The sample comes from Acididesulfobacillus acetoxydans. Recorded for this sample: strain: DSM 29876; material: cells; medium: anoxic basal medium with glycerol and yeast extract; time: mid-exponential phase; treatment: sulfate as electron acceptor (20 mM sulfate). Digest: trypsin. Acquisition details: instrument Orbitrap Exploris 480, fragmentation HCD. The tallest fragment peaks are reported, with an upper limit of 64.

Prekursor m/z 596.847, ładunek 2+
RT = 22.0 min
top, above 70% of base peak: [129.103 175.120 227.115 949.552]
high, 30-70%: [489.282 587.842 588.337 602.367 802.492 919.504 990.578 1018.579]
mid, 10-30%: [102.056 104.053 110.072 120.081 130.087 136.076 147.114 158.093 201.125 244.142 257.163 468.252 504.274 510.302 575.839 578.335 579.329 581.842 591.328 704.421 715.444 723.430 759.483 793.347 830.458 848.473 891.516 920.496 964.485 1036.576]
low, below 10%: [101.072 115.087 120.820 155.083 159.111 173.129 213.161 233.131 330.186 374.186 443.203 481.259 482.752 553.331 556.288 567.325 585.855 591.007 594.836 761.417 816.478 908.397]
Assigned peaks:
175.120 y1
949.552 y9
227.115 b2-NH3
919.504 b9
602.367 y6
489.282 y5
588.337 prec-NH3^2
587.842 prec-H2O^2
1018.579 b10
802.492 y8
990.578 a10
120.081 imm. F
244.142 b2
715.444 y7
891.516 a9
848.473 b8
257.163 y2-NH3
704.421 b6
201.125 SI internal
591.328 b5
830.458 b8-H2O
158.093 y1-NH3
553.331 y10^2
374.186 b3-NH3
173.129 SI-CO internal
ID: SRFSILGSAVR
Certainty: high, 99%
PTMs: none; Chemical formula: C52H89N17O15; Calculated monoisotopic mass: 1191.6724 Da; Backbone bonds with an ion: 9 of 10; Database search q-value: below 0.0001; Protein match: DsrC-like domain protein (DEACI_4132, A0A8S0WAB5); Species: Acididesulfobacillus acetoxydans; Neutral mass: 1191.679 Da; Residues whose order the peaks leave open: G7-S8